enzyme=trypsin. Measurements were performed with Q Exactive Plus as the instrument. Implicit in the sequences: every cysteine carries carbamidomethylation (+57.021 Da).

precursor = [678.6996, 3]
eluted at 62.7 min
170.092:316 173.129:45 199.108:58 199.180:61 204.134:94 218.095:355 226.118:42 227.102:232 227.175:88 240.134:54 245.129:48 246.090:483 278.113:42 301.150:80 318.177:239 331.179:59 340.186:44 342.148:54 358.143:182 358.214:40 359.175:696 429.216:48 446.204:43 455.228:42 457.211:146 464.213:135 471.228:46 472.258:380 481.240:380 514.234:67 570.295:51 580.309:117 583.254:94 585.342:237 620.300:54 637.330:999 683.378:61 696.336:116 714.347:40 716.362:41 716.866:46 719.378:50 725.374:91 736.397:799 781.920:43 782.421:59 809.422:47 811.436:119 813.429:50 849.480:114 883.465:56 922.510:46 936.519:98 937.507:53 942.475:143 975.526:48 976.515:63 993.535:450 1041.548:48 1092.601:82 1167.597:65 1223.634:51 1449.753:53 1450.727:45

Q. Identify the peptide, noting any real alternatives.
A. NMIILPEMVGSIVGVYNGK - near certain, 99%

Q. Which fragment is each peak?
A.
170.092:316 [none] 173.129:45 [none] 199.108:58 [PE-CO internal] 199.180:61 [II-CO internal] 204.134:94 [y2] 218.095:355 [a2] 226.118:42 [none] 227.102:232 [PE internal] 227.175:88 [II internal] 240.134:54 [none] 245.129:48 [MI internal] 246.090:483 [b2] 278.113:42 [YN internal] 301.150:80 [y3-NH3] 318.177:239 [y3] 331.179:59 [a3] 340.186:44 [LPE internal] 342.148:54 [b3-NH3] 358.143:182 [PEM internal] 358.214:40 [MII internal] 359.175:696 [b3] 429.216:48 [none] 446.204:43 [none] 455.228:42 [b4-NH3] 457.211:146 [PEMV internal] 464.213:135 [y4-NH3] 471.228:46 [LPEM internal] 472.258:380 [b4] 481.240:380 [y4] 514.234:67 [PEMVG internal] 570.295:51 [none] 580.309:117 [y5] 583.254:94 [none] 585.342:237 [b5] 620.300:54 [y6-NH3] 637.330:999 [y6] 683.378:61 [none] 696.336:116 [none] 714.347:40 [none] 716.362:41 [y14-H2O 2+] 716.866:46 [y14-NH3 2+] 719.378:50 [y7-NH3] 725.374:91 [y14 2+] 736.397:799 [y7] 781.920:43 [y15 2+] 782.421:59 [y15 2+ iso1] 809.422:47 [none] 811.436:119 [b7] 813.429:50 [none] 849.480:114 [y8] 883.465:56 [none] 922.510:46 [none] 936.519:98 [y9] 937.507:53 [none] 942.475:143 [b8] 975.526:48 [y10-H2O] 976.515:63 [y10-NH3] 993.535:450 [y10] 1041.548:48 [b9] 1092.601:82 [y11] 1167.597:65 [b11-H2O] 1223.634:51 [y12] 1449.753:53 [y14] 1450.727:45 [none]

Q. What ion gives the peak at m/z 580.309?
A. The m/z 580.309 peak is y5, meaning the last 5 residues (VYNGK), charge 1+.

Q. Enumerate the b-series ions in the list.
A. b2, b3, b4, b5, b7, b8 and b9.